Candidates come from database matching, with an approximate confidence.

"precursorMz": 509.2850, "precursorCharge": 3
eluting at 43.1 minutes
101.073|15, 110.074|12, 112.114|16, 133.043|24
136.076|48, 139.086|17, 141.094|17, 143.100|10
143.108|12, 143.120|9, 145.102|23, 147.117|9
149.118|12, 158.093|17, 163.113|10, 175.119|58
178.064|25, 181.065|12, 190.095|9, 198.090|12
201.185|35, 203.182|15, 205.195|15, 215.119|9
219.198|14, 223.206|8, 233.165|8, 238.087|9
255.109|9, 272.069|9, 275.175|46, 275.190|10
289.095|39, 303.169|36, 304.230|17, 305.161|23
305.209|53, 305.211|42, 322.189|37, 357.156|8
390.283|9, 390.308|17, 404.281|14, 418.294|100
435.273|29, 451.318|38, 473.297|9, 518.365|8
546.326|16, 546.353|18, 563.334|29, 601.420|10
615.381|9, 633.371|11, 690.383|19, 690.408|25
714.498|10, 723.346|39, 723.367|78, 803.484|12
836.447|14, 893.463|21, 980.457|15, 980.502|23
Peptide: [iTRAQ8plex]-LQSGIC[Carbamidomethyl]QLFR
Assignment confidence: 99%
Runners-up: none
Theoretical neutral mass: 1524.8389 Da; Matched intensity: 42%; Backbone bonds with an ion: 9 of 9; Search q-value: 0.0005; Protein: Aspartate--tRNA ligase, cytoplasmic (DARS1, A0ABI7YHC1); Protein positions: 198-207; Taxon: Felis catus; Neutral mass: 1524.833 Da
Peak annotations:
133.04 C(cam) immonium
158.09 y1-NH3
175.12 y1
305.16 y2-NH3
305.21 tag ion
322.19 y2
390.31 a1
418.29 b1
435.27 y3
518.37 a2
546.35 b2
563.33 y4
615.38 b3-H2O
690.41 b4
723.37 y5
803.48 b5
836.45 y6
893.46 y7
980.50 y8

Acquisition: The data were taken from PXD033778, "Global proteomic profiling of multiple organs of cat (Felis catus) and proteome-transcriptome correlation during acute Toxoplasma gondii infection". The sample under study is from Felis catus. Tissue lysed in urea/thiourea, trypsin digestion, 8-plex iTRAQ labelling, SCX into 20 fractions, nanoLC on C18, TripleTOF 5600 data-dependent acquisition. Sample conditions: time: 7 days post-infection. Digestion: trypsin. Spectra from TripleTOF 5600.